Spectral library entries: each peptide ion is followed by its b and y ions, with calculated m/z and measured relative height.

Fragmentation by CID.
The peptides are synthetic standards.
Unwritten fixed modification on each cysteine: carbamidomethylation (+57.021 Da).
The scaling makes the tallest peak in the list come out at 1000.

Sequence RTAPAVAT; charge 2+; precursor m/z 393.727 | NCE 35
BEGIN PEAKS
120.066,111 (y1)
191.103,222 (y2)
249.145,2 (b5 2+)
258.156,5 (b2)
290.171,28 (y3)
298.679,71 (b6 2+)
329.193,27 (b3)
334.198,1000 (b7 2+)
426.246,1 (b4)
458.261,27 (y5)
497.283,78 (b5)
529.298,4 (y6)
596.352,662 (b6)
630.346,2 (y7)
667.389,716 (b7)
END PEAKS

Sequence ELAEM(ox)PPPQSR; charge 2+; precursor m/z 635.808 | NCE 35
BEGIN PEAKS
243.134,8 (b2)
262.151,23 (y2)
292.661,7 (y5 2+)
314.171,11 (b3)
341.188,25 (y6 2+)
390.210,13 (y3)
414.705,69 (y7 2+)
443.214,25 (b4)
479.227,35 (y8 2+)
487.262,27 (y4)
514.745,95 (y9 2+)
584.315,81 (y5)
590.249,248 (b5)
681.368,1000 (y6)
687.302,19 (b6)
784.355,6 (b7)
828.403,103 (y7)
881.407,2 (b8)
957.446,28 (y8)
1009.466,13 (b9)
1028.483,19 (y9)
1096.498,7 (b10)
1141.567,1 (y10)
END PEAKS

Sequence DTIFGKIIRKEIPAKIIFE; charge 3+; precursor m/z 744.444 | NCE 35
BEGIN PEAKS
217.082,24 (b2)
295.129,192 (y2)
325.200,10 (y5 2+)
330.166,48 (b3)
388.221,2 (b7 2+)
408.213,38 (y3)
409.245,30 (y7 2+)
477.234,29 (b4)
521.297,29 (y4)
530.308,31 (y9 2+)
534.256,35 (b5)
586.861,95 (b10 2+)
594.355,47 (y10 2+)
649.392,53 (y5)
651.382,258 (b11 2+)
662.351,186 (b6)
672.406,329 (y11 2+)
707.924,521 (b12 2+)
728.948,45 (y12 2+)
756.451,30 (b13 2+)
775.435,58 (b7)
785.490,187 (y13 2+)
791.969,179 (b14 2+)
817.482,344 (y7)
849.537,103 (y14 2+)
856.017,195 (b15 2+)
878.048,733 (y15 2+)
888.519,96 (b8)
912.559,658 (b16 2+)
930.566,138 (y8)
951.582,604 (y16 2+)
969.101,1000 (b17 2+)
1008.124,127 (y17 2+)
1042.635,295 (b18 2+)
1044.620,36 (b9)
1058.648,18 (y18 2+)
1059.609,63 (y9)
1172.715,15 (b10)
1187.703,17 (y10)
1301.758,8 (b11)
1343.805,3 (y11)
1414.842,40 (b12)
1456.889,1 (y12)
1569.973,1 (y13)
END PEAKS

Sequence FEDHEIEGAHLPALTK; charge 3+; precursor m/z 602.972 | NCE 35
BEGIN PEAKS
181.126,2 (y3 2+)
248.160,83 (y2)
265.106,3 (b4 2+)
265.171,3 (y5 2+)
277.118,96 (b2)
329.627,1 (b5 2+)
361.245,34 (y3)
386.169,6 (b6 2+)
390.242,330 (y7 2+)
392.145,62 (b3)
425.761,26 (y8 2+)
432.282,31 (y4)
450.690,9 (b7 2+)
454.272,341 (y9 2+)
479.201,24 (b8 2+)
514.720,20 (b9 2+)
529.204,1000 (b4)
529.334,1000 (y5)
575.335,148 (y11 2+)
583.249,550 (b10 2+)
639.791,390 (b11 2+)
639.856,390 (y12 2+)
642.419,448 (y6)
658.247,103 (b5)
708.386,442 (y13 2+)
723.836,249 (b13 2+)
771.331,101 (b6)
779.477,137 (y7)
780.378,410 (b14 2+)
830.902,212 (b15 2+)
850.515,15 (y8)
900.373,243 (b7)
907.536,58 (y9)
957.395,45 (b8)
1028.432,331 (b9)
1036.579,33 (y10)
1149.663,24 (y11)
1165.491,29 (b10)
1278.575,92 (b11)
1278.705,92 (y12)
1559.749,1 (b14)
END PEAKS

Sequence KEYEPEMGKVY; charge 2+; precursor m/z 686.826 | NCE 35
BEGIN PEAKS
258.145,45 (b2)
281.150,59 (y2)
299.157,1 (y5 2+)
324.155,2 (b5 2+)
409.245,17 (y3)
412.205,2 (y7 2+)
421.208,28 (b3)
454.197,1 (b7 2+)
466.266,40 (y4)
546.755,54 (b9 2+)
550.251,202 (b4)
558.258,7 (y9 2+)
596.289,1000 (b10 2+)
622.779,3 (y10 2+)
647.304,10 (b5)
726.349,8 (y6)
776.346,97 (b6)
823.402,314 (y7)
907.387,124 (b7)
952.444,27 (y8)
964.408,118 (b8)
1092.503,286 (b9)
1115.508,92 (y9)
1191.571,8 (b10)
1244.550,95 (y10)
END PEAKS

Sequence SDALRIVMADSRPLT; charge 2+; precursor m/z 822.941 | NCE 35
BEGIN PEAKS
233.150,1 (y2)
274.103,7 (b3)
330.202,24 (y3)
378.224,1 (b7 2+)
380.203,1 (y7 2+)
387.187,7 (b4)
479.263,2 (b9 2+)
486.303,8 (y4)
495.258,1 (y9 2+)
536.776,5 (b10 2+)
543.289,31 (b5)
551.800,1 (y10 2+)
573.336,858 (y5)
580.292,3 (b11 2+)
656.373,28 (b6)
658.343,169 (b12 2+)
686.392,19 (y12 2+)
688.362,29 (y6)
706.869,64 (b13 2+)
721.911,792 (y13 2+)
755.441,57 (b7)
759.400,23 (y7)
763.411,123 (b14 2+)
779.424,11 (y14 2+)
886.482,21 (b8)
890.440,37 (y8)
957.519,27 (b9)
989.508,49 (y9)
1072.546,1000 (b10)
1102.593,52 (y10)
1159.578,13 (b11)
1258.694,2 (y11)
1315.679,4 (b12)
1371.778,1 (y12)
1412.731,2 (b13)
1442.815,1 (y13)
1525.816,1 (b14)
END PEAKS

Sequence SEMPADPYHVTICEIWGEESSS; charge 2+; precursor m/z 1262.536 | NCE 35
BEGIN PEAKS
409.157,14 (y4)
445.175,4 (b4)
516.212,33 (b5)
538.199,11 (y5)
595.221,124 (y6)
614.769,6 (b11 2+)
631.239,114 (b6)
671.311,1 (b12 2+)
728.292,9 (b7)
751.326,1 (b13 2+)
781.300,542 (y7)
815.847,12 (b14 2+)
817.362,2 (y14 2+)
872.389,41 (b15 2+)
891.355,43 (b8)
894.384,166 (y8)
898.893,7 (y15 2+)
993.940,67 (b17 2+)
1004.933,23 (y17 2+)
1023.427,52 (y9)
1028.414,61 (b9)
1040.452,30 (y18 2+)
1058.461,309 (b18 2+)
1127.483,176 (b10)
1166.498,245 (b20 2+)
1183.457,367 (y10)
1219.020,21 (y21 2+)
1228.530,151 (b11)
1296.541,48 (y11)
1341.614,551 (b12)
1397.589,68 (y12)
1496.657,32 (y13)
1501.645,141 (b13)
1630.688,207 (b14)
1633.716,87 (y14)
1743.772,1000 (b15)
1796.780,1 (y15)
1893.832,473 (y16)
1929.851,627 (b16)
1986.872,79 (b17)
END PEAKS

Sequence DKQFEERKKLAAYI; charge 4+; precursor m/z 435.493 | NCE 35
BEGIN PEAKS
132.102,122 (y1)
186.598,4 (b3 2+)
244.129,37 (b2)
269.509,4 (y7 3+)
295.165,38 (y2)
311.819,13 (b7 3+)
324.653,11 (b5 2+)
339.713,7 (y6 2+)
354.517,12 (b8 3+)
366.202,11 (y3)
372.188,18 (b3)
389.174,16 (b6 2+)
407.571,121 (y10 3+)
434.910,1 (b10 3+)
456.594,11 (y11 3+)
458.589,13 (b11 3+)
467.225,11 (b7 2+)
519.256,24 (b4)
531.272,1000 (b8 2+)
546.332,47 (y9 2+)
550.324,31 (y5)
595.320,14 (b9 2+)
648.299,81 (b5)
678.419,5 (y6)
687.380,24 (b11 2+)
722.899,21 (b12 2+)
748.417,6 (y12 2+)
777.341,19 (b6)
804.431,1 (b13 2+)
806.513,1 (y7)
812.464,1 (y13 2+)
962.615,1 (y8)
1061.537,1 (b8)
1091.657,1 (y9)
END PEAKS

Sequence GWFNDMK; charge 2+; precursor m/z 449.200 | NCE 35
BEGIN PEAKS
147.113,26 (y1)
244.108,455 (b2)
254.115,1 (y4 2+)
278.153,90 (y2)
327.649,7 (y5 2+)
391.176,64 (b3)
393.180,37 (y3)
420.689,182 (y6 2+)
505.219,16 (b4)
507.223,138 (y4)
620.246,86 (b5)
654.292,1000 (y5)
751.287,19 (b6)
840.371,3 (y6)
END PEAKS